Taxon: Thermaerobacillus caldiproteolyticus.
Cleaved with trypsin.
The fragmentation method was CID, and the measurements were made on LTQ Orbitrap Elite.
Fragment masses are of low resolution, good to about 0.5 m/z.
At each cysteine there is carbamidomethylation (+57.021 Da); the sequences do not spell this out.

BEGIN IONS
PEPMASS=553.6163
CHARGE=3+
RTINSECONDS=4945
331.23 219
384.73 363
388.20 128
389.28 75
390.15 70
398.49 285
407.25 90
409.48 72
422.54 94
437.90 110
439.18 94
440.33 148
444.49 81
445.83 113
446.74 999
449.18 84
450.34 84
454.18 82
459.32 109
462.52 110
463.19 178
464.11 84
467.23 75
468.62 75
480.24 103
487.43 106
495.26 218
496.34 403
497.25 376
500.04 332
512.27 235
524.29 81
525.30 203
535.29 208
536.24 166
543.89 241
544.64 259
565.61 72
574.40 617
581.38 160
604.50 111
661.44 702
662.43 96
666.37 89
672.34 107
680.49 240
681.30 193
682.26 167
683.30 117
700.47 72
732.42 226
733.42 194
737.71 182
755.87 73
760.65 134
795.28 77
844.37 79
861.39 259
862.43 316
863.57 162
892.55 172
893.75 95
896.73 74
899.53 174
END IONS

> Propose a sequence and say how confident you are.
ANLGGVCLNVGCIPSK [almost certain]

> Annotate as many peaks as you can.
331.23 = y3+, 437.90 = y8++, 444.49 = y4+, 450.34 = b9++, 495.26 = b6-NH3+, 500.04 = b10++, 512.27 = b6+, 574.40 = y10++, 604.50 = y5+, 661.44 = y6+, 662.43 = y6+ iso1, 672.34 = b7+, 737.71 = y14++, 760.65 = y7+, 899.53 = b9+

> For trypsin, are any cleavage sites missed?
No missed sites.

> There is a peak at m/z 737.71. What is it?
That's y14++ at m/z 737.71, in other words the last 14 residues (LGGVCLNVGCIPSK), charge 2+.

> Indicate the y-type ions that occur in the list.
y3, y4, y5, y6, y7, y8, y10 and y14.